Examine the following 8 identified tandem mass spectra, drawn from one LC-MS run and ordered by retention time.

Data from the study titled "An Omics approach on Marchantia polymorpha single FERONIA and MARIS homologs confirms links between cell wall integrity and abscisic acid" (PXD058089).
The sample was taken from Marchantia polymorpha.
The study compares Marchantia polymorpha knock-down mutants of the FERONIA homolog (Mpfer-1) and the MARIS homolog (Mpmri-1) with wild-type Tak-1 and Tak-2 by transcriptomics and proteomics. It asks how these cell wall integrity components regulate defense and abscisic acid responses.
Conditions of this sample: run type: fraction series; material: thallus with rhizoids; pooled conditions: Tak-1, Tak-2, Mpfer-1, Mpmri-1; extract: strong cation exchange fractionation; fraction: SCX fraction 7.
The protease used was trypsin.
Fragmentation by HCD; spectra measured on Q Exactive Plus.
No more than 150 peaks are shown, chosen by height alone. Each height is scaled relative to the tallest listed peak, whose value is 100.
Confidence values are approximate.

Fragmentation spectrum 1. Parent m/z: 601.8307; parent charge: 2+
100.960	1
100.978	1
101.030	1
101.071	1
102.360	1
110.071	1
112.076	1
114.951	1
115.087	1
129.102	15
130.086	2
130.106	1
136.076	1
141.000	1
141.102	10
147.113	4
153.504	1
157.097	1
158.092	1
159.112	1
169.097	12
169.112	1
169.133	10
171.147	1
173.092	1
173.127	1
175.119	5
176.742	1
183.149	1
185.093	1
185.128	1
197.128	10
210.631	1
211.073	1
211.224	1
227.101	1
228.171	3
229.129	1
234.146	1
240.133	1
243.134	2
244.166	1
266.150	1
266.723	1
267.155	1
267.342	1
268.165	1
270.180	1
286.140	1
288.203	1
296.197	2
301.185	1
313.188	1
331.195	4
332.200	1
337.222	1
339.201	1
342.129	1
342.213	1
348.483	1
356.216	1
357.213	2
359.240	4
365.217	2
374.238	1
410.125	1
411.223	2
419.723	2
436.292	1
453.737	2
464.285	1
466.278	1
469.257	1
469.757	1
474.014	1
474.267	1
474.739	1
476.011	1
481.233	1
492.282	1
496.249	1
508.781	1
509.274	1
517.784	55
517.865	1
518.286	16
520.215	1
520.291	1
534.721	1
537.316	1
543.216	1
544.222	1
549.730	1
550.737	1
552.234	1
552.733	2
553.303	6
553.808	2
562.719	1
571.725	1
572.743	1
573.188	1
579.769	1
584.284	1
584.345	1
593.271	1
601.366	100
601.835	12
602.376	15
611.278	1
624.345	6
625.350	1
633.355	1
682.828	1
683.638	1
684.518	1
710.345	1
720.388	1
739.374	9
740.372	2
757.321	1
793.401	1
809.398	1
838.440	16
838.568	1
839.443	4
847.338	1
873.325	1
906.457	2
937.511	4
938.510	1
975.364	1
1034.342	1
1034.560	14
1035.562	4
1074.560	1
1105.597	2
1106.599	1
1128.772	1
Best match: PAPVVDSAYRK
Conf.: 0.99
What each peak is: y1-H2O 129.10, y1-NH3 130.09, y1-H2O iso1 130.11, imm. Y 136.08, a2 141.10, y1 147.11, b2 169.10, internal PV-CO 169.13, internal PV 197.13, b3 266.15, internal APV 268.17, internal PVV 296.20, a4 337.22, b4 365.22, internal PVVD 411.22, y7++ 419.72, a5 436.29, b5 464.29, y3 466.28, y8++ 469.26, y8++ iso1 469.76, y9-H2O++ 508.78, y9-NH3++ 509.27, y9++ 517.78, y9++ iso1 518.29, y4-NH3 520.29, y4 537.32, y10++ 553.30, y10++ iso1 553.81, y5 624.35, y5 iso1 625.35, y6 739.37, y6 iso1 740.37, y7 838.44, y7 iso1 839.44, y8 937.51, y8 iso1 938.51, y9 1034.56, y9 iso1 1035.56, y10 1105.60, y10 iso1 1106.60

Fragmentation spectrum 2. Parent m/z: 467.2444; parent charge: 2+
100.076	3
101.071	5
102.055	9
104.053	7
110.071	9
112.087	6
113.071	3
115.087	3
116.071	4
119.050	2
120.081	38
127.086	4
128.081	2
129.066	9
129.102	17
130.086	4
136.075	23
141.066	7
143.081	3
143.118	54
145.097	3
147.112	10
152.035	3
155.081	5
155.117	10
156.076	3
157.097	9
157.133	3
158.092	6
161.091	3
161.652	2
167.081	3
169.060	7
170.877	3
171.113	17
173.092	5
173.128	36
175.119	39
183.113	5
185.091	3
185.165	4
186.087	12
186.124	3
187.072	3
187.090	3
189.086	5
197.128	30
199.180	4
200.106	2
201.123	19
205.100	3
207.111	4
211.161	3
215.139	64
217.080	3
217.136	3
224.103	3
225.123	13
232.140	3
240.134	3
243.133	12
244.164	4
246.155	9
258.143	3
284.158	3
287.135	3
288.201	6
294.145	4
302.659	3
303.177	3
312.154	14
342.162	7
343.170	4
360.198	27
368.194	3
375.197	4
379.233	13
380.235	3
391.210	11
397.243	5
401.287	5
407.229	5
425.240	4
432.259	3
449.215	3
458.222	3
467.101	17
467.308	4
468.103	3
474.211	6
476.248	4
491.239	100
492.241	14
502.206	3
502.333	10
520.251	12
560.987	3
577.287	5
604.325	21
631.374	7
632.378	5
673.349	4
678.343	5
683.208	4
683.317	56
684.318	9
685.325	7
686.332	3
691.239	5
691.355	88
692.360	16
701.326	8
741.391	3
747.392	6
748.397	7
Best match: ELSIMNAR
Conf.: 0.99
What each peak is: a1 102.06, imm. M 104.05, imm. R-NH3 112.09, y1-NH3 158.09, y1 175.12, a2 215.14, b2-H2O 225.12, b2 243.13, y2 246.16, b3-H2O 312.15, y3-NH3 343.17, y3 360.20, b4-H2O 425.24, y4-NH3 474.21, y4 491.24, y4 iso1 492.24, y5 604.33, y6-H2O 673.35, y6 691.36, y6 iso1 692.36

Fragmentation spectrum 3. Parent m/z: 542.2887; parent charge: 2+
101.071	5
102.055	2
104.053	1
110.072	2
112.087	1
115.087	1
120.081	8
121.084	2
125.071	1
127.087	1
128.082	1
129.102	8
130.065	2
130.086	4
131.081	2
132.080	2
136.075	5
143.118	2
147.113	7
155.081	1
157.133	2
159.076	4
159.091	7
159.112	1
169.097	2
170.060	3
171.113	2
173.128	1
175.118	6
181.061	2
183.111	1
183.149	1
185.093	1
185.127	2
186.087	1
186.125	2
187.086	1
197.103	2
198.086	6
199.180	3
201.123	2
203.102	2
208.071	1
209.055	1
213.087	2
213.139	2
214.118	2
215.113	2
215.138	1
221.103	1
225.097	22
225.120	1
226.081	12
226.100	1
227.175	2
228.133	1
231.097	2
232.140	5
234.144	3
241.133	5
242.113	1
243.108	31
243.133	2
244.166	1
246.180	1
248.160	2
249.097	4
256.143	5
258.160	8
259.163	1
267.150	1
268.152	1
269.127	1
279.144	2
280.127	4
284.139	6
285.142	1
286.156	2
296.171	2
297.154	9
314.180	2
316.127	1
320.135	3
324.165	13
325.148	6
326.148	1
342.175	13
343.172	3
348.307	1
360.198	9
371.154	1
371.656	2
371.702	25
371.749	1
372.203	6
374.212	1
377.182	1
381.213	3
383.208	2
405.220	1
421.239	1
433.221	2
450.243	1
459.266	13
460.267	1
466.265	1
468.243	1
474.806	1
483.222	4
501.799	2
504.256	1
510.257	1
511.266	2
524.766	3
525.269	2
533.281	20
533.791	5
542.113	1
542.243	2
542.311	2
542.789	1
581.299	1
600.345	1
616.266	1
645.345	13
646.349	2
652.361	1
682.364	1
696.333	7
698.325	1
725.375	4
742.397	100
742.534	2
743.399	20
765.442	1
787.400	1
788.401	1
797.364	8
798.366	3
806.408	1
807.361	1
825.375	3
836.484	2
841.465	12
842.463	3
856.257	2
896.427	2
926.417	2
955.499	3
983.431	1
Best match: QNVPWVQGR
Conf.: 0.99
What each peak is: a1 101.07, imm. R-NH3 112.09, imm. W 159.09, y1 175.12, internal QG 186.09, internal NV-CO 186.13, internal NV 214.12, a2 215.11, b2-H2O 225.10, b2-NH3 226.08, b2-H2O iso1 226.10, internal VQ 228.13, y2 232.14, b2 243.11, internal PW-CO 256.14, internal WV-CO 258.16, internal WV-CO iso1 259.16, internal PW 284.14, internal PW iso1 285.14, internal WV 286.16, a3 314.18, b3-H2O 324.17, b3-NH3 325.15, b3-NH3 iso1 326.15, b3 342.18, y3-NH3 343.17, y3 360.20, y6++ 371.70, y6++ iso1 372.20, internal VPW 383.21, y7++ 421.24, y4 459.27, y4 iso1 460.27, internal PWVQ 511.27, p-H2O++ 533.28, y5 645.35, y5 iso1 646.35, y6-NH3 725.38, y6 742.40, y6 iso1 743.40, y7 841.47, y7 iso1 842.46, y8 955.50
Apparently also in the isolation window: TGTEWEFSK/2 at m/z 542.75, with y1 147.11, b2 159.08, y2 234.14, y3 381.21, y4 510.26, y5 696.33, y6 825.38, y7 926.42

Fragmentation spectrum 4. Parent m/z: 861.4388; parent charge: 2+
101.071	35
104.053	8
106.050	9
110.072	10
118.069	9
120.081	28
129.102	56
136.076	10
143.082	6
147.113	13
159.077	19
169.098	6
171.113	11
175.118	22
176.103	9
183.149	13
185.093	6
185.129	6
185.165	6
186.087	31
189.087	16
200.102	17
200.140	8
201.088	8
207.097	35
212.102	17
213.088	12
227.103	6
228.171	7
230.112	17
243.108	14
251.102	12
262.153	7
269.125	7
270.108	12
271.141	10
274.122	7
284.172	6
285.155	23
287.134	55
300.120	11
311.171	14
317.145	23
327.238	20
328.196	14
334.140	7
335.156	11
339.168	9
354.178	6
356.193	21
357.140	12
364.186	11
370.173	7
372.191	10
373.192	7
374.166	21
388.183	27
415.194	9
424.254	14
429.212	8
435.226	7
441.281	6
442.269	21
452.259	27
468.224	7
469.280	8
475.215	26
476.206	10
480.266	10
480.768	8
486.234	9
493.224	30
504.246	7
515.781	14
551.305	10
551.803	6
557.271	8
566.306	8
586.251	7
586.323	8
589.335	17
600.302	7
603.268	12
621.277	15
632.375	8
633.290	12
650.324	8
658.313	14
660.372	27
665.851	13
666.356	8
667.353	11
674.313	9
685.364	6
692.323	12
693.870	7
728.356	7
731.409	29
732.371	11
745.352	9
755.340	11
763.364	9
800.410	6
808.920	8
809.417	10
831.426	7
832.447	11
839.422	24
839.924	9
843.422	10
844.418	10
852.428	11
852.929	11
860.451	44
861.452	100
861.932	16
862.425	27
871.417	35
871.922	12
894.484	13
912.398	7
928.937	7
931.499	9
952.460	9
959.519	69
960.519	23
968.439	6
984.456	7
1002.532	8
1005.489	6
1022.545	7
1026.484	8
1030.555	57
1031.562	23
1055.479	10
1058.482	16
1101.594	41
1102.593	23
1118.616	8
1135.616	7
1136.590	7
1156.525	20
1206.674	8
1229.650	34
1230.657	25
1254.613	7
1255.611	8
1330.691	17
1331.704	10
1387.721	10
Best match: KVVDFAAEVAAQTGQTS
Conf.: 0.99
What each peak is: imm. Q 101.07, y1 106.05, imm. F 120.08, internal AA 143.08, internal TG 159.08, internal VA 171.11, internal GQ 186.09, y2-H2O 189.09, internal AQ 200.10, internal AE 201.09, y2 207.10, internal QT-H2O 212.10, b2 228.17, internal QT 230.11, internal QTG-H2O 269.13, internal AAQ 271.14, internal QTG 287.13, y3-H2O 317.15, b3 327.24, internal DFA 334.14, y3 335.16, y4-H2O 374.17, internal TGQT 388.18, internal QTGQ 415.19, b4-H2O 424.25, b4 442.27, y5-H2O 475.22, b9++ 480.27, b9++ iso1 480.77, y5 493.22, b10++ 515.78, b11++ 551.31, b11++ iso1 551.80, b5 589.34, y6-H2O 603.27, y6 621.28, a6 632.38, b6 660.37, b13++ 665.85, b13++ iso1 666.36, y7-H2O 674.31, b14-H2O++ 685.36, y7 692.32, b7 731.41, y8-H2O 745.35, y8 763.36, b16-NH3++ 800.41, b16++ 808.92, b16++ iso1 809.42, b8-NH3 843.42, y9-H2O 844.42, p-H2O++ 852.43, p-H2O++ iso1 852.93, b9 959.52, b9 iso1 960.52, b10 1030.56, b10 iso1 1031.56, b11 1101.59, b11 iso1 1102.59, b12 1229.65, b12 iso1 1230.66, b13 1330.69, b13 iso1 1331.70, b14 1387.72

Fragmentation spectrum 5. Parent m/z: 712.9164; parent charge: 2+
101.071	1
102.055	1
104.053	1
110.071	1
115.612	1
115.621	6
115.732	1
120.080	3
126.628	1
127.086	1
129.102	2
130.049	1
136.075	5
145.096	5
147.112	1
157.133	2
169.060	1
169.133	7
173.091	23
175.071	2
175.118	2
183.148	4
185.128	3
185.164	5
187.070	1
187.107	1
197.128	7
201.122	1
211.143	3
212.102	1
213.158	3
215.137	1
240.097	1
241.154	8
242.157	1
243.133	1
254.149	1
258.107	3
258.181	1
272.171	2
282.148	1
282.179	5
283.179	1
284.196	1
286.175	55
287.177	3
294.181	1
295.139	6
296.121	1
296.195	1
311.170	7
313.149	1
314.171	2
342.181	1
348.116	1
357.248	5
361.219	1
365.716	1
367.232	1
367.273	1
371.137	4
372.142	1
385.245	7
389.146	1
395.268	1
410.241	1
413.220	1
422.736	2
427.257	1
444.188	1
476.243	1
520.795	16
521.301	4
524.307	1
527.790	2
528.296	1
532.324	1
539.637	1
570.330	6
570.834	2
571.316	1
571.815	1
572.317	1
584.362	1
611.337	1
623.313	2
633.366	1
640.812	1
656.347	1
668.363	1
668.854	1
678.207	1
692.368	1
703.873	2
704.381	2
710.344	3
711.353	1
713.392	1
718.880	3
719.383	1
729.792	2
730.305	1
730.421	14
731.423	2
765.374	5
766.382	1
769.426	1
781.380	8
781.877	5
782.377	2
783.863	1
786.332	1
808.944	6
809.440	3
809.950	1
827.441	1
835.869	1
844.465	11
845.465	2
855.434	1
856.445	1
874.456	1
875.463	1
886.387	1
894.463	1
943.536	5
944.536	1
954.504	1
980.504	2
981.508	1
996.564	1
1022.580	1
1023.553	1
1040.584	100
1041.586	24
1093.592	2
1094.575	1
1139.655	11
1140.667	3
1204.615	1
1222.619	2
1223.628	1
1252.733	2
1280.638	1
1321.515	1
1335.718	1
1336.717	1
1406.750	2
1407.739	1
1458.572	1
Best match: TAIVPVNPTFLPR
Conf.: 0.99
What each peak is: imm. F 120.08, a2 145.10, internal AI-CO 157.13, internal VP-CO 169.13, b2 173.09, y1 175.12, internal LP-CO 183.15, internal AI 185.13, internal IV-CO 185.16, internal VP 197.13, internal LP 211.14, internal NP 212.10, internal IV 213.16, a3 258.18, y2 272.17, internal AIV 284.20, b3 286.18, b3 iso1 287.18, internal NPT-H2O 295.14, internal VPV 296.20, internal PVN 311.17, internal NPT 313.15, a4 357.25, y6++ 365.72, b4-H2O 367.23, b4 385.25, internal VPVN 410.24, y7++ 422.74, y9++ 520.80, y9++ iso1 521.30, y4 532.32, y10++ 570.33, y10++ iso1 570.83, y5 633.37, y6 730.42, y6 iso1 731.42, y7-NH3 827.44, y7 844.47, y7 iso1 845.47, y8 943.54, y8 iso1 944.54, b10-NH3 1023.55, y10 1139.66, y10 iso1 1140.67, y11 1252.73
Apparently also in the isolation window: EGAMMPIAIELSKPEGSTFK/3 at m/z 712.69, with y1 147.11, b2 187.07, b3 258.11, y2 294.18, b4 389.15, y7 765.37, y9 980.50, y10 1093.59, y12 1335.72, y13 1406.75

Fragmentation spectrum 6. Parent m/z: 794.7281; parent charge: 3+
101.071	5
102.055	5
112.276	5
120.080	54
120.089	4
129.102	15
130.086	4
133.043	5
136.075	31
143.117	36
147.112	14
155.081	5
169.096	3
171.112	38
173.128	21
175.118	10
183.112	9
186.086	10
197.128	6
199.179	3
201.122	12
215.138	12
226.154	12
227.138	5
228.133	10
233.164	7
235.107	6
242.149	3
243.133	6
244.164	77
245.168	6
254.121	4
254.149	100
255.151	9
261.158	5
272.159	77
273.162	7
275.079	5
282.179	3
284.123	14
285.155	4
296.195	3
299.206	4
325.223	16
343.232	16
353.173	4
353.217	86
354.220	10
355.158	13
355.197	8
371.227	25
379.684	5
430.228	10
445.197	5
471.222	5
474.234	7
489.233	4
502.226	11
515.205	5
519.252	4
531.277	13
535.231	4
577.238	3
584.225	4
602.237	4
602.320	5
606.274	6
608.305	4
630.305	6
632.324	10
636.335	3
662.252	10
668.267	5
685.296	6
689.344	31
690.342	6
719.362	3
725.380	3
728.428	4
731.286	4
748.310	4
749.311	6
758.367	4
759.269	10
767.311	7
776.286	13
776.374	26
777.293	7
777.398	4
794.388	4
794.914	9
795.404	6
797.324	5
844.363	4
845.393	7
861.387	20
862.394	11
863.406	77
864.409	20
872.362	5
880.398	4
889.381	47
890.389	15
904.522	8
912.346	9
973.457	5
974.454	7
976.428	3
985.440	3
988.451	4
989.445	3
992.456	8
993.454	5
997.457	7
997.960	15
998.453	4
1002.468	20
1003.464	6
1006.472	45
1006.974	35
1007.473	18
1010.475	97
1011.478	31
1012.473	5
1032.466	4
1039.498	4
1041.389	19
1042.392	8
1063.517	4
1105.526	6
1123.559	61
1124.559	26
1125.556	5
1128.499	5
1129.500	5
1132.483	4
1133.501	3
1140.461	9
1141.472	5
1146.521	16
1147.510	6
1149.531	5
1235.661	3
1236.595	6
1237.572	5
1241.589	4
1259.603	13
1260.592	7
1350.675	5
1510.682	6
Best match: AVTVPGEAFC(cam)NILFSSGTTGEPK
Conf.: 0.99
What each peak is: imm. E 102.06, imm. F 120.08, y1-H2O 129.10, y1-NH3 130.09, imm. C(cam) 133.04, a2 143.12, y1 147.11, internal PG 155.08, b2 171.11, internal VT-CO 173.13, internal VT-H2O 183.11, internal VP 197.13, internal VT 201.12, y2-H2O 226.15, y2-NH3 227.14, internal NI 228.13, internal LF-CO 233.16, internal FS 235.11, y2 244.16, y2 iso1 245.17, b3-H2O 254.15, b3-H2O iso1 255.15, internal LF 261.16, b3 272.16, b3 iso1 273.16, internal C(cam)N 275.08, internal PGE 284.12, a4 343.23, b4-H2O 353.22, b4-H2O iso1 354.22, internal PGEA 355.16, y3-H2O 355.20, b4 371.23, y8-H2O++ 379.68, y4 430.23, internal PGEAF 502.23, y5 531.28, internal FC(cam)NI 535.23, y6 632.32, b7-H2O 636.34, y7 689.34, y7 iso1 690.34, b8 725.38, y8-H2O 758.37, y8 776.37, y9-H2O 845.39, y9 863.41, y9 iso1 864.41, y10-H2O 992.46, y10-H2O iso1 993.45, y19-H2O++ 997.46, y19-NH3++ 997.96, y19++ 1006.47, y19++ iso1 1006.97, y19++ iso2 1007.47, y10 1010.48, y10 iso1 1011.48, y10 iso2 1012.47, y11 1123.56, y11 iso1 1124.56, y11 iso2 1125.56, b11 1146.52, b12-H2O 1241.59, b12 1259.60, y13 1350.68

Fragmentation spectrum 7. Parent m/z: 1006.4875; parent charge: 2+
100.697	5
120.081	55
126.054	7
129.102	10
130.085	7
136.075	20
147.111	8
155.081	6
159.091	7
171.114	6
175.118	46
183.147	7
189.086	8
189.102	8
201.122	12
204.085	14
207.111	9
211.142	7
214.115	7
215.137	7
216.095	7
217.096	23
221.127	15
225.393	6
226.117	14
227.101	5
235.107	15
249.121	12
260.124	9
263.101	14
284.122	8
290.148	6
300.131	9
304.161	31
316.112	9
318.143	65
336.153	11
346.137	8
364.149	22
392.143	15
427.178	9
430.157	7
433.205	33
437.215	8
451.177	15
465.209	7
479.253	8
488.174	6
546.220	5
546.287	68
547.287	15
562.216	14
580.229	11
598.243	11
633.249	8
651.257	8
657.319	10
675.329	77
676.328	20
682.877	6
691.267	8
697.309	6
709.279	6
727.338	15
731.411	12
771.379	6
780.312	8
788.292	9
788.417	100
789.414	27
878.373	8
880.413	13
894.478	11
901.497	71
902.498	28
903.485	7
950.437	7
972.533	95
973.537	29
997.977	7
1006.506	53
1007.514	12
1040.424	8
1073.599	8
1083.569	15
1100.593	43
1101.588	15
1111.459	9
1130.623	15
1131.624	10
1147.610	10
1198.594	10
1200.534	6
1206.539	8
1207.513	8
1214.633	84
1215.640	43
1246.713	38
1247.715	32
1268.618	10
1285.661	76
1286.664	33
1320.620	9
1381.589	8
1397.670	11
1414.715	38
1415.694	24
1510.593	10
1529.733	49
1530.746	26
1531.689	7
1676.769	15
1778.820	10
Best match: FSTFDEANQALLELEER
Conf.: 0.99
What each peak is: imm. F 120.08, y1 175.12, internal ST 189.09, a2 207.11, b2-H2O 217.10, internal TF-CO 221.13, b2 235.11, internal TF 249.12, internal FD 263.10, y2 304.16, internal DEA 316.11, b3-H2O 318.14, b3 336.15, internal TFD-H2O 346.14, internal TFD 364.15, internal FDE 392.14, internal DEAN 430.16, y3 433.21, internal STFD 451.18, b4-H2O 465.21, y4 546.29, y4 iso1 547.29, b5 598.24, y5-H2O 657.32, y5 675.33, y5 iso1 676.33, b6-H2O 709.28, y6-NH3 771.38, b7-H2O 780.31, y6 788.42, y6 iso1 789.41, y7 901.50, y7 iso1 902.50, y8 972.53, y8 iso1 973.54, p-NH3++ 997.98, b9 1040.42, y9-NH3 1083.57, y9 1100.59, y9 iso1 1101.59, b10 1111.46, b11-H2O 1206.54, b11-NH3 1207.51, y10 1214.63, y10 iso1 1215.64, y11 1285.66, y11 iso1 1286.66, b12-NH3 1320.62, y12-NH3 1397.67, y12 1414.72, y13 1529.73, y13 iso1 1530.75

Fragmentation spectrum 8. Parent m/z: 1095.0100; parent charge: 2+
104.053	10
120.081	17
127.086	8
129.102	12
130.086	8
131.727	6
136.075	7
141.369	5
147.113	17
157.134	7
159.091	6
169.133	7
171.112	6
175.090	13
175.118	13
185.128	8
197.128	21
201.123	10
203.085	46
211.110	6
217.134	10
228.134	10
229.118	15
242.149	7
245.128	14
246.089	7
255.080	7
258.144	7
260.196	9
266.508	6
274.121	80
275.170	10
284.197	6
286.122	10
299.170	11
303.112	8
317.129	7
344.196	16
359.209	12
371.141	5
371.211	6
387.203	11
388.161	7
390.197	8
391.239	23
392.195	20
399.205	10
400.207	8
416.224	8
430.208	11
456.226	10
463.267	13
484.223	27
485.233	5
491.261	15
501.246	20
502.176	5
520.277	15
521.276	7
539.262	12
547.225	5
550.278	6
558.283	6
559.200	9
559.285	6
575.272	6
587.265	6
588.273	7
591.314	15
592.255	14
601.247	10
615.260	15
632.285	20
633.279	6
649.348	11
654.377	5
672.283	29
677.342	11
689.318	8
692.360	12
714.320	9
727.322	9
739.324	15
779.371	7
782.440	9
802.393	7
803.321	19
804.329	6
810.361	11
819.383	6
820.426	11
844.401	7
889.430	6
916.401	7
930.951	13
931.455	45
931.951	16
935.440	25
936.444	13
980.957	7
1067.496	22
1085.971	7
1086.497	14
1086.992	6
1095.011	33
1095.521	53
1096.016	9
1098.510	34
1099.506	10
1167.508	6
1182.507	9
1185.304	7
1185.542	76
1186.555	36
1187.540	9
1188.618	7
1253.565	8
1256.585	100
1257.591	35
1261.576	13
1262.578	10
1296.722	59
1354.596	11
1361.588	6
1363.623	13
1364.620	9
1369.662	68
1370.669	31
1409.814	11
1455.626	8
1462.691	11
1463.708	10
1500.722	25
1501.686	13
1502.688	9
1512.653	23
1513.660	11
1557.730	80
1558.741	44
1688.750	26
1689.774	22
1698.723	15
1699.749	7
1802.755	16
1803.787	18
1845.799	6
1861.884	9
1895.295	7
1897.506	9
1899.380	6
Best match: AMALNMGMLASYDQTAEMLK
Conf.: 0.99
What each peak is: imm. M 104.05, y1-H2O 129.10, y1-NH3 130.09, imm. Y 136.08, y1 147.11, internal AL-CO 157.13, a2 175.09, internal AL 185.13, b2 203.09, internal LN 228.13, internal NM 246.09, y2 260.20, b3 274.12, internal ALN 299.17, internal NMG 303.11, a4 359.21, b4 387.20, y3 391.24, internal MALN 430.21, b5-NH3 484.22, b5 501.25, y4 520.28, y4 iso1 521.28, y5 591.31, b6-NH3 615.26, b6 632.29, b7-NH3 672.28, b7 689.32, y6 692.36, y14++ 779.37, b8-NH3 803.32, b8-NH3 iso1 804.33, y7 820.43, b9-NH3 916.40, y8 935.44, y8 iso1 936.44, p-NH3++ 1086.50, p-NH3++ iso1 1086.99, p++ 1095.01, p++ iso1 1095.52, p++ iso2 1096.02, y9 1098.51, y9 iso1 1099.51, y10 1185.54, y10 iso1 1186.56, y11 1256.59, y11 iso1 1257.59, y12 1369.66, y12 iso1 1370.67, y13 1500.72, y14 1557.73, y14 iso1 1558.74, y15 1688.75